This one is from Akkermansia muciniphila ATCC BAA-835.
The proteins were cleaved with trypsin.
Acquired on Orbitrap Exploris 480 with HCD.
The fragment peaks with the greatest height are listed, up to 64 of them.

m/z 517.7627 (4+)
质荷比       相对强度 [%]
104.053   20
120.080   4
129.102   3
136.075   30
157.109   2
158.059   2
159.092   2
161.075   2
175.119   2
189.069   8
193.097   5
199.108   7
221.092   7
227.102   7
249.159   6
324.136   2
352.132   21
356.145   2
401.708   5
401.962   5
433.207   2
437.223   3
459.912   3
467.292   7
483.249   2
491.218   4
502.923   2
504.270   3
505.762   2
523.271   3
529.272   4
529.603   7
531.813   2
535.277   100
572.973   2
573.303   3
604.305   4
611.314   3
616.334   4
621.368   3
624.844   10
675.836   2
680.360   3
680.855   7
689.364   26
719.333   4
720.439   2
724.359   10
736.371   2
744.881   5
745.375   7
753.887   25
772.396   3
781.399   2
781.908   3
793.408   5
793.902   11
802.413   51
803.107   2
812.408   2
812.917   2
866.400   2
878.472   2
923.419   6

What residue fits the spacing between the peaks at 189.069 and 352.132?
A difference of 163.063 is observed; it matches tyrosine (Y), residue mass 163.063.

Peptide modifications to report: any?
Nope.

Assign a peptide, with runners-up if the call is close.
MGYIPEEGEELRIGRYR (0.99)

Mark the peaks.
mz,ion
104.053,imm M
136.075,imm Y
157.109,y1-H2O+
161.075,a2+
175.119,y1+
189.069,b2+
193.097,int. GY-CO
199.108,int. PE-CO
221.092,int. GY
227.102,int. PE
324.136,a3+
352.132,b3+
356.145,int. PEE
459.912,y11+++
467.292,y7++
502.923,y12+++
531.813,y8++
535.277,y13+++
572.973,y14+++
573.303,y14+++ iso1
616.334,y10-NH3++
624.844,y10++
680.360,y11-H2O++
680.855,y11-NH3++
689.364,y11++
744.881,y12-H2O++
745.375,y12-NH3++
753.887,y12++
793.408,y13-H2O++
793.902,y13-NH3++
802.413,y13++
Likely interfering peptide: IGFDLGGSDR (2+), giving b4+ 433.207, y5+ 491.218, y6+ 604.305, y7+ 719.333, y8+ 866.400, y9+ 923.419